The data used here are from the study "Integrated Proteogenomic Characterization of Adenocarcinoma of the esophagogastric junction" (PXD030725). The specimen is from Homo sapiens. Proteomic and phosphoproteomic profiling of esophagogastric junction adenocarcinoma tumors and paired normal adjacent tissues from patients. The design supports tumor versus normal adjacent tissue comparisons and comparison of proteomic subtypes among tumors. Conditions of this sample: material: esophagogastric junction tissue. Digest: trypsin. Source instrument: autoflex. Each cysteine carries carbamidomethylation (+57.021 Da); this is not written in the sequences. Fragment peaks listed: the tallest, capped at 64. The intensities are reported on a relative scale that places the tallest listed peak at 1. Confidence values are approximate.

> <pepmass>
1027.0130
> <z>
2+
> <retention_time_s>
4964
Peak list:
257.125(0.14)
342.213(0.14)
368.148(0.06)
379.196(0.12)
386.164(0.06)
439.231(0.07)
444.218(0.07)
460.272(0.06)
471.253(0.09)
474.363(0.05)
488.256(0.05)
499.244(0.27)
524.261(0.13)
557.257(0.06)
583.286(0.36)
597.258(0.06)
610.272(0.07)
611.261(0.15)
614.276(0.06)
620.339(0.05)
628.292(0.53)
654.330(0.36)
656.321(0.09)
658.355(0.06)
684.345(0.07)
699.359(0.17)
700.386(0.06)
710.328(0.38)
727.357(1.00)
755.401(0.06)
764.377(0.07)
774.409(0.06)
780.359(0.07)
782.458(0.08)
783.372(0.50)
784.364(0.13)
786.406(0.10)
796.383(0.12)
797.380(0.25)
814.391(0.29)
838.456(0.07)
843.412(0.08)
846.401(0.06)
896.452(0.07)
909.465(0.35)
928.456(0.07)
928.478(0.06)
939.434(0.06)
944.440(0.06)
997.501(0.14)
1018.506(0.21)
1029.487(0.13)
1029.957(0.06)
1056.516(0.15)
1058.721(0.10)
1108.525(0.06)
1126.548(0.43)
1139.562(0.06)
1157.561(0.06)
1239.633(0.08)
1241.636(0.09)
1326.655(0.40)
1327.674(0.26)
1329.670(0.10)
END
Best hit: ANALEEVSIETIEAGFMTK - 0.99
Modifications: none; Elemental formula: C89H145N21O32S; Theoretical neutral mass: 2052.0085 Da; Bond coverage: 12 of 18; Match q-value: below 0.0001; Protein: Isocitrate dehydrogenase [NADP] cytoplasmic (IDH1, O75874); Residues: 356-374; Precursor neutral mass: 2052.011 Da; Residues whose order the peaks leave open: A1-A3, L4-E5, G15-F16, M17-K19
Fragment assignments:
y3 379.196
y5 583.286
y6 654.330
y7 783.372
y8 896.452
y9 997.501
y10 1126.548
y11 1239.633
y12 1326.655
b3 257.125
b5 499.244
b6 628.292
b7 727.357
b8 814.391
b10 1056.516
b11 1157.561
y10-H2O 1108.525
b6-H2O 610.272
b6-NH3 611.261
b7-NH3 710.328
b8-H2O 796.383
b8-NH3 797.380
b9-H2O 909.465
b11-H2O 1139.562
a5 471.253
precursor-NH3^2+ 1018.506